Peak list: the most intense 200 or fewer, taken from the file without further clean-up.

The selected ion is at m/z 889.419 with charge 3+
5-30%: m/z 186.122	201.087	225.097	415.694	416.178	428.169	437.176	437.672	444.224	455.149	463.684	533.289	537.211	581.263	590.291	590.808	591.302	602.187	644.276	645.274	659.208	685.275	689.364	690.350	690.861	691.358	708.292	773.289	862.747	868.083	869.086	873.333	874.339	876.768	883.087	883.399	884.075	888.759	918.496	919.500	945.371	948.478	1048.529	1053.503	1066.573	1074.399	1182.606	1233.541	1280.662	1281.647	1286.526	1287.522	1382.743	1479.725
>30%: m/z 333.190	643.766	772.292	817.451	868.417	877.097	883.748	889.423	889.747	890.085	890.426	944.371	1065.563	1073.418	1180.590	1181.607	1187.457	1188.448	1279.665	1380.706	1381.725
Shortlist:
* HSDDM(+15.99)GITAENVTVDFTKVQEWK (0.99)
Mods: oxidation on M5
Chemical formula: C115H176N30O41S
Theoretical neutral mass: 2665.2330 Da
Share of listed intensity explained: 64%
Bonds covered: 18 of 22
Protein match: Dihydrolipoyl dehydrogenase (BATR1942_05075, A0ABM5LVS4)
Residues: 70-92
Observed mass: 2665.235 Da
Peak labels: 201.087 = internal AE | 225.097 = b2 | 333.190 = y2 | 416.178 = internal TAEN | 428.169 = b8-H2O++ | 437.176 = b8++ | 444.224 = y3-H2O | 455.149 = b4 | 463.684 = b9-H2O++ | 533.289 = y8++ | 537.211 = b10++ | 590.291 = y4 | 590.808 = y9++ | 602.187 = b5 | 643.766 = b12++ | 659.208 = b6 | 685.275 = b13-H2O++ | 689.364 = y5 | 690.861 = y11++ | 691.358 = y11++ 13C | 708.292 = b7-CH4SO | 772.292 = b7 | 773.289 = b7 13C | 817.451 = y6 | 868.083 = p-CH4SO+++ | 868.417 = p-CH4SO+++ 13C | 873.333 = b8 | 874.339 = b8 13C | 883.399 = p-H2O+++ | 883.748 = p-NH3+++ | 884.075 = p-NH3+++ 13C | 918.496 = y7 | 919.500 = y7 13C | 944.371 = b9 | 945.371 = b9 13C | 1048.529 = y8-NH3 | 1065.563 = y8 | 1066.573 = y8 13C | 1073.418 = b10 | 1180.590 = y9 | 1187.457 = b11 | 1279.665 = y10 | 1280.662 = y10 13C | 1286.526 = b12 | 1287.522 = b12 13C | 1380.706 = y11

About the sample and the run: Sample origin: Bacillus atrophaeus ATCC 9372. The sample: strain: ATCC 9372; material: spores; extract: SDS-PAGE single band, trypsin digest. Peptides were produced with trypsin as the protease. MS used: Q Exactive HF.